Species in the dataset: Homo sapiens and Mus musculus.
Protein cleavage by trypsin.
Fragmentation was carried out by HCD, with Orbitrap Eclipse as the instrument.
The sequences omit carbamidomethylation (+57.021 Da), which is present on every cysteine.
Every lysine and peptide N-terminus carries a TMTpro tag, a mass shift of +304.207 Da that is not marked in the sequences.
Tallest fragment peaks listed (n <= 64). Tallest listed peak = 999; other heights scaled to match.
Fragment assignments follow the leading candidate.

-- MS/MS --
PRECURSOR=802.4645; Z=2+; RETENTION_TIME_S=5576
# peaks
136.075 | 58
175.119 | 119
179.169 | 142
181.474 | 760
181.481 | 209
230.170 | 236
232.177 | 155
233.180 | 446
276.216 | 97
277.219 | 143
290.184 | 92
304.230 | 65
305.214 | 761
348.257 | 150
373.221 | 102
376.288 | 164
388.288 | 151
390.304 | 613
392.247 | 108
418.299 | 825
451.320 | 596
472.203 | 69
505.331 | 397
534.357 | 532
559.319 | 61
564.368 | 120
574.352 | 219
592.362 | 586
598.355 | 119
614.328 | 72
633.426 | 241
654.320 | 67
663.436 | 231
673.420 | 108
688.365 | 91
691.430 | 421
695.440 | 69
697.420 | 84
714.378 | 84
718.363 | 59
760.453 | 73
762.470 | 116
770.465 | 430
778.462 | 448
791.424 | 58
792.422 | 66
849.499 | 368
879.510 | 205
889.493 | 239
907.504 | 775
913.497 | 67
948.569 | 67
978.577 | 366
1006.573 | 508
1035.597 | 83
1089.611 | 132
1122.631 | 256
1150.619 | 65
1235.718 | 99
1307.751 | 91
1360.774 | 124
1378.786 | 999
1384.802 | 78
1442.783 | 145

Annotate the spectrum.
{"451.32": "y1 +K", "598.36": "y2 +M[Oxidation]", "697.42": "y3 +V", "913.50": "y5 +SE", "418.30": "b1 +I", "505.33": "b2 +S", "592.36": "b3 +S", "691.43": "b4 +V", "778.46": "b5 +S", "907.50": "b6 +E", "1006.57": "b7 +V", "534.36": "y2-CH4SO", "633.43": "y3-CH4SO", "762.47": "y4-CH4SO", "849.50": "y5-CH4SO", "948.57": "y6-CH4SO", "1035.60": "y7-CH4SO", "1122.63": "y8-CH4SO", "574.35": "b3-H2O", "673.42": "b4-H2O", "760.45": "b5-H2O", "889.49": "b6-H2O", "1089.61": "b8-CH4SO", "390.30": "a1", "564.37": "a3", "663.44": "a4", "879.51": "a6", "978.58": "a7", "770.47": "precursor-CH4SO 2+", "305.21": "tag ion"}

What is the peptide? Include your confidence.
ISSVSEVM[Oxidation]K
Certainty: 0.99